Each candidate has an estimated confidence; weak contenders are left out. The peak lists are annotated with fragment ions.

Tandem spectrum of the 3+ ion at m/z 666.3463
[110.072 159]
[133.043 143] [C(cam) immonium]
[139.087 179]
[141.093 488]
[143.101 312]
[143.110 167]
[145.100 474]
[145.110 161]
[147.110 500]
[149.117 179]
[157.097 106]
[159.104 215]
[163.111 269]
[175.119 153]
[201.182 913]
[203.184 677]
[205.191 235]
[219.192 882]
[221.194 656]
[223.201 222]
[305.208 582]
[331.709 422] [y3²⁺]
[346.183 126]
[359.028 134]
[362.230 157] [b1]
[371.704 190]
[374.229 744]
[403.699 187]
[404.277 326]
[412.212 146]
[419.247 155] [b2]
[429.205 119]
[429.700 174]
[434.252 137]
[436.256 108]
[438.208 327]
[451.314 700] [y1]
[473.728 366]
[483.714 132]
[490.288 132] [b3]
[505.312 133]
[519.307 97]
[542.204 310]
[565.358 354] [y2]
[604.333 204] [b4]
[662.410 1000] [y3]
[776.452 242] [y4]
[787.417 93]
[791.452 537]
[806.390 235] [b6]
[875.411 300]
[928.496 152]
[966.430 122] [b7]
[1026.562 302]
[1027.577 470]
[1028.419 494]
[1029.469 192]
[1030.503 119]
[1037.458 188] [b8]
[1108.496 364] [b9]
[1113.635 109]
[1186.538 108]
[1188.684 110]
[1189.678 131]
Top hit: [+304.2054]-GGANSDC[+57.0215]AALNPNK[+304.2054], 0.99
Modified residues: an iTRAQ 8-plex tag on the N-terminus, carbamidomethylation on C7 and an iTRAQ 8-plex tag on K14
Monoisotopic mass: 1996.0257 Da
Precursor error: -4.3 ppm
Intensity explained: 23%
Bonds covered: 12 of 13
Protein match: C-type lectin-like domain-containing protein PtLP (C7M84_010891, A0A423T350)
Residues: 133-146
Precursor neutral mass: 1996.017 Da
Residues whose order the peaks leave open: S5-D6

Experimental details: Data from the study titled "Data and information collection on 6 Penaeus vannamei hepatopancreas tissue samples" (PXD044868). Sample organism: Penaeus vannamei. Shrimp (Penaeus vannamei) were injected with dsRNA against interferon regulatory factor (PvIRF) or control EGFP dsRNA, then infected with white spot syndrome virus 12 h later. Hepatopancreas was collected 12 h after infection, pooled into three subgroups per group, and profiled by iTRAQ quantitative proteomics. Conditions of this sample: material: hepatopancreas; treatment: white spot syndrome virus infection; time: 12 h post infection. Digestion: trypsin. These spectra were measured on Q Exactive HF.